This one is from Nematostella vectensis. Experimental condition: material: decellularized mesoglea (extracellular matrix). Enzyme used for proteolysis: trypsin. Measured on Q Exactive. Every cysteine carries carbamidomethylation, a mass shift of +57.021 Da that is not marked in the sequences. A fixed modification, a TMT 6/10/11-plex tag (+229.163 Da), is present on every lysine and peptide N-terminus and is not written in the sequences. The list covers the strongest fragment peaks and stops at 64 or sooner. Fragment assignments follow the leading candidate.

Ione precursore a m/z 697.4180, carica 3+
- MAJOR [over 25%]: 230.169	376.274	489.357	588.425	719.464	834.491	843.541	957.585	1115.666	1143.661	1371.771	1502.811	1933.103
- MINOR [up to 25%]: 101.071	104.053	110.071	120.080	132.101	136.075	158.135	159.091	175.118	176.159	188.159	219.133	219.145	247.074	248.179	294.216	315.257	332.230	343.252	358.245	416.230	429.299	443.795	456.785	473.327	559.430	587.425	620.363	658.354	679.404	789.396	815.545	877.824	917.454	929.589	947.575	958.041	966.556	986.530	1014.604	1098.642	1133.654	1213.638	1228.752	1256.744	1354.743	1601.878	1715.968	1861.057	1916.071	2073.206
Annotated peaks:
376.27 → y1 +K
489.36 → y2 +L
588.43 → y3 +V
719.46 → y4 +M
834.49 → y5 +D
947.58 → y6 +I
1133.65 → y7 +W
587.43 → b1 +K
294.22 → b1++
358.25 → b2++ +Q
843.54 → b3 +Q
957.59 → b4 +N
1143.66 → b5 +W
1256.74 → b6 +I
1371.77 → b7 +D
1502.81 → b8 +M
1601.88 → b9 +V
620.36 → b6-NH3++
1354.74 → b7-NH3
559.43 → a1
815.55 → a3
929.59 → a4
1115.67 → a5
1228.75 → a6
247.07 → internal-DM
101.07 → immonium Q
104.05 → immonium M
159.09 → immonium W
230.17 → whole tag
What it could be:
- KQQNWIDMVLK (near certain, 99%)
Modifications: only the fixed ones
Elemental formula: C87[13C]12H163N20[15N]3O23S
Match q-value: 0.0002
From protein: Phospholipase A2 (NEMVEDRAFT_v1g199410, A7RMR9)
Protein positions: 21-31
Order not fixed by the main ion series: none